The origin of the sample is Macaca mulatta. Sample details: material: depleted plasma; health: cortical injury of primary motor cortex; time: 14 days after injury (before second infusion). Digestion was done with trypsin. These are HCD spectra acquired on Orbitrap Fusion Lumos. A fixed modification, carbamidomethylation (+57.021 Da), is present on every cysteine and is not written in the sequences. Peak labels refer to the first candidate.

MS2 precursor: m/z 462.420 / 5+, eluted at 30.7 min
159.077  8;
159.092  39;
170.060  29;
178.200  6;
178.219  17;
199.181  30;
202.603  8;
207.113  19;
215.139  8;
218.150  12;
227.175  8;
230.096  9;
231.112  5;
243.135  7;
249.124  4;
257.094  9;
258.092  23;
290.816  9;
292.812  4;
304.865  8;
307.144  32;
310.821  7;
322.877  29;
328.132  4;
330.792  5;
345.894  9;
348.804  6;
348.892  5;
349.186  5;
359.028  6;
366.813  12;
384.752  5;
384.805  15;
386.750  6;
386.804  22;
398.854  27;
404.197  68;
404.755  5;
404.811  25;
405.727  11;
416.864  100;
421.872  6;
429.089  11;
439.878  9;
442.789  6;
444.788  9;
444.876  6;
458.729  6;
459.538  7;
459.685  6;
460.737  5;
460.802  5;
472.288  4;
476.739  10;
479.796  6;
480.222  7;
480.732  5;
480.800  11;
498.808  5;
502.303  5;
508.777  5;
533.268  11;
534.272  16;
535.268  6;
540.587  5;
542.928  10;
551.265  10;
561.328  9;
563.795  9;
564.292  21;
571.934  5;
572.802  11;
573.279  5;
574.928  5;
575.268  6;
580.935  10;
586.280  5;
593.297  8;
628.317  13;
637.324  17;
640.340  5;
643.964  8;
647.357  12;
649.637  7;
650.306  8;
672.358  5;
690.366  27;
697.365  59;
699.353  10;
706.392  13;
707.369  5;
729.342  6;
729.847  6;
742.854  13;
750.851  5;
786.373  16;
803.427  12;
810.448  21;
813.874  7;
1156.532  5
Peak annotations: W immonium (159.092); y3²⁺ (202.603); y2 (307.144); y3 (404.197); y4 (551.265); b11-NH3²⁺ (650.306); y12²⁺ (750.851); b14-NH3²⁺ (813.874)
Peptide candidates:
- WSAQTPHTHNRTPENFPCK - low, 60%
Precursor neutral mass: 2307.064 Da
Probable co-eluting peptide: ILGGHLDAK [z=2] - y2 (218.150); b2 (227.175); y6 (640.340); y7 (697.365); b7 (706.392); y8 (810.448)